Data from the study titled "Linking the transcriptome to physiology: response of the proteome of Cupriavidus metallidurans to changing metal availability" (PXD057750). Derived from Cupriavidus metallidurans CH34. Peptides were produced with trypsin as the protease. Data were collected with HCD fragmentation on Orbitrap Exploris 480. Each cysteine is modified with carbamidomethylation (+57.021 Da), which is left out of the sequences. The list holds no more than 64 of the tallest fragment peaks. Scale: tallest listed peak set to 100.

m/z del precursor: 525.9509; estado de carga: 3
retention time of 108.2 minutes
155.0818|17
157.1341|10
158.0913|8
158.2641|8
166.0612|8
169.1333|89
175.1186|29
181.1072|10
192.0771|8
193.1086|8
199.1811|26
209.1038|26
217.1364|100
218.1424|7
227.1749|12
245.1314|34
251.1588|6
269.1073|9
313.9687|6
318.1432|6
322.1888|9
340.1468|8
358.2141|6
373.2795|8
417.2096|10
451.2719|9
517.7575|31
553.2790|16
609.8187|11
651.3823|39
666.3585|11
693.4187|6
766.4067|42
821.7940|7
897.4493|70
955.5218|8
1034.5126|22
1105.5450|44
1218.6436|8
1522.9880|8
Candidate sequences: {"IMLIAHMDTVYLR": "99%"}
Modified residues: none; Chemical formula: C71H118N18O18S2; Error: -0.3 ppm; Intensity explained: 72%; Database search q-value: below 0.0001; Measured neutral mass: 1574.831 Da; Order not shown by the fragments: I1-M2, T9-V10, Y11-L12
Identified fragments:
y(1)-17 158.0913
y(1) 175.1186
int. AH-28 181.1072
int. LI-28 199.1811
int. AH 209.1038
a(2) 217.1364
a(2)+i 218.1424
int. LI 227.1749
b(2) 245.1314
int. HM 269.1073
int. IAH 322.1888
b(3) 358.2141
y(3) 451.2719
y(8)(2+) 517.7575
y(9)(2+) 553.2790
y(10)(2+) 609.8187
y(5) 651.3823
y(11)(2+) 666.3585
y(6) 766.4067
y(7) 897.4493
y(8) 1034.5126
y(9) 1105.5450
y(10) 1218.6436